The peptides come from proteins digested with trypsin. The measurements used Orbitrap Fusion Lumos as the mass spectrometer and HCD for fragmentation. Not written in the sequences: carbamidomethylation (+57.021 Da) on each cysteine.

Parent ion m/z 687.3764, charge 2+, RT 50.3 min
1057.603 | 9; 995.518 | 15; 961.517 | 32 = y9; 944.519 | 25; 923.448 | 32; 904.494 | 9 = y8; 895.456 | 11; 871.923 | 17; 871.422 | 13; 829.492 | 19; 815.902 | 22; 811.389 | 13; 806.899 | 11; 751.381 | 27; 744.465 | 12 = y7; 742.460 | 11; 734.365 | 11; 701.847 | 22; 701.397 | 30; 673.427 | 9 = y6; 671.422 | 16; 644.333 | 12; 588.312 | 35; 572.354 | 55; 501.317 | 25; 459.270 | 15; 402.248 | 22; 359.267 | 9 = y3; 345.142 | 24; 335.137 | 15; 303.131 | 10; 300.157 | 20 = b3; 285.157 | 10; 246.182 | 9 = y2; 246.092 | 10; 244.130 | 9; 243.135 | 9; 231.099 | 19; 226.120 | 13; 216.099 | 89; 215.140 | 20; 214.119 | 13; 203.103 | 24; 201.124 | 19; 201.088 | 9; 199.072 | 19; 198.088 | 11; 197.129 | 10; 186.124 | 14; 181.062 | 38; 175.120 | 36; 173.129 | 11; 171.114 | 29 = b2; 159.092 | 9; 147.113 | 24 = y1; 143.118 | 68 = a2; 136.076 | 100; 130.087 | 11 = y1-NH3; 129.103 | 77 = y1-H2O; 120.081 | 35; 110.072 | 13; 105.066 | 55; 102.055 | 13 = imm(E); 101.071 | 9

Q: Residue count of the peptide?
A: The peptide has 13 residues.

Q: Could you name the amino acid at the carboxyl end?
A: It is lysine (K).

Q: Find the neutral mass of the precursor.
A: 1372.738 Da [(m/z − 1.00728) × 2].

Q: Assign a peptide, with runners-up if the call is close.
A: GIELGCANSILVK (0.99)
Another precursor seems to contribute: SQSQEVDDDIDKIENVAR [z=3] - 175.120 = y1, 216.099 = b2, 303.131 = b3, 459.270 = y4, 588.312 = y5, 701.397 = y6, 829.492 = y7, 944.519 = y8, 1057.603 = y9